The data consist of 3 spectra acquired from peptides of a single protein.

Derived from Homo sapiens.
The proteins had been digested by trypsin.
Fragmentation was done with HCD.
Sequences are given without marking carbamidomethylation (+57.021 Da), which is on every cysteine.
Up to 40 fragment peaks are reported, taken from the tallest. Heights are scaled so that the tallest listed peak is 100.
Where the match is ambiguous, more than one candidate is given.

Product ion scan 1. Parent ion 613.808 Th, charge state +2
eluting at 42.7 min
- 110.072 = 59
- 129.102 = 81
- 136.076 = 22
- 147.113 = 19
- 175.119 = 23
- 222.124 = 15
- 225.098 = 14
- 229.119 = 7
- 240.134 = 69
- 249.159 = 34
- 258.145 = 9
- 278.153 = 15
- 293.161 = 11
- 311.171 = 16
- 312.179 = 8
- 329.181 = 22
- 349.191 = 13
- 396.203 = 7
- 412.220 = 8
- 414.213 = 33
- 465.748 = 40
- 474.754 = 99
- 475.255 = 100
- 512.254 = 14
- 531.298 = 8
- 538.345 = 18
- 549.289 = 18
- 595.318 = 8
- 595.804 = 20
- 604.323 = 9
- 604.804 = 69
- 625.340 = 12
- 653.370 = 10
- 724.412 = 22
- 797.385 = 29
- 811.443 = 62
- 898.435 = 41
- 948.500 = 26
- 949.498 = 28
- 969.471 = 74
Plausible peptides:
1) EKATGDIYAMK (confidence 99%)
Fragment matches:
ion	m/z
y1	147.113
y2	278.153
y3	349.191
y4	512.254
y5	625.340
y7	797.385
y8	898.435
y9	969.471
y10^2	549.289
b2	258.145
b3	329.181
y1-H2O	129.102
b2-H2O	240.134
b3-H2O	311.171
b4-H2O	412.220
precursor-H2O^2	604.804
imm(Y)	136.076

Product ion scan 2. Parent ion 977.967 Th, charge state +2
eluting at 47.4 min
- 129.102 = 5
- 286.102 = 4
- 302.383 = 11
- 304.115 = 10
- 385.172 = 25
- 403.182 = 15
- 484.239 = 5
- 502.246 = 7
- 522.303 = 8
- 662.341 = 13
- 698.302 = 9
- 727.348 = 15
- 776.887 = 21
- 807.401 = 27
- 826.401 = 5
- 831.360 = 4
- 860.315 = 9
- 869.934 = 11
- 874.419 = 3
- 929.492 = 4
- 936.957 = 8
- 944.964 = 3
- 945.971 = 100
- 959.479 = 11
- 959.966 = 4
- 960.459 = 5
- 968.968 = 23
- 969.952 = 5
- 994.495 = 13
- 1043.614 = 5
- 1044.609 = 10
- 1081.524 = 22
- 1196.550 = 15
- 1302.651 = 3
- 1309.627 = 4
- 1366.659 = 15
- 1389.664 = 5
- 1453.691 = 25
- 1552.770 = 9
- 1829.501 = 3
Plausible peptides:
1) SESVVSGLDSPAKTSSM(ox)EK (confidence 99%)
Fragment matches:
ion	m/z
y6	698.302
y7	826.401
y9	994.495
y10	1081.524
y11	1196.550
y12	1309.627
y13	1366.659
y14	1453.691
y14^2	727.348
y15	1552.770
y15^2	776.887
y17^2	869.934
b3	304.115
b4	403.182
b9	874.419
y1-H2O	129.102
y13-CH4SO	1302.651
b3-H2O	286.102
b4-H2O	385.172
b5-H2O	484.239
precursor-CH4SO^2	945.971
precursor-H2O^2	968.968

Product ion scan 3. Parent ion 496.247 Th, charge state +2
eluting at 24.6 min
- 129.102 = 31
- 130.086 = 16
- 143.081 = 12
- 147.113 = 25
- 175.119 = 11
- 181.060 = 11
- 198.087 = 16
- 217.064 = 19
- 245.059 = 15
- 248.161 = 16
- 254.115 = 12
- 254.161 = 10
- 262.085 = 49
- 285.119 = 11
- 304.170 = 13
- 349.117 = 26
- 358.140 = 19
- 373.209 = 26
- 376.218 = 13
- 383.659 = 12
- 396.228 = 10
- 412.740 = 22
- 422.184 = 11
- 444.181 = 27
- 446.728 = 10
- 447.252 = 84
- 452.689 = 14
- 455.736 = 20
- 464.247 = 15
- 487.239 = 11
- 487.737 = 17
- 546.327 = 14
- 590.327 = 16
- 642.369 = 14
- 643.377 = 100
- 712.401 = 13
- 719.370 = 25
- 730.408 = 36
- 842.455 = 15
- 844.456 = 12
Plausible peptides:
1) M(ox)NSPGLQTK (confidence 99%)
Fragment matches:
ion	m/z
y1	147.113
y2	248.161
y3	376.218
y5	546.327
y6	643.377
y7	730.408
y8	844.456
b2	262.085
b3	349.117
y1-H2O	129.102
y1-NH3	130.086
y7-H2O	712.401
b2-CH4SO	198.087
b2-NH3	245.059
b3-CH4SO	285.119
precursor-CH4SO^2	464.247
precursor-H2O^2	487.239
precursor-NH3^2	487.737

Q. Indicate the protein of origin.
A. Citron Rho-interacting kinase (CIT, O14578).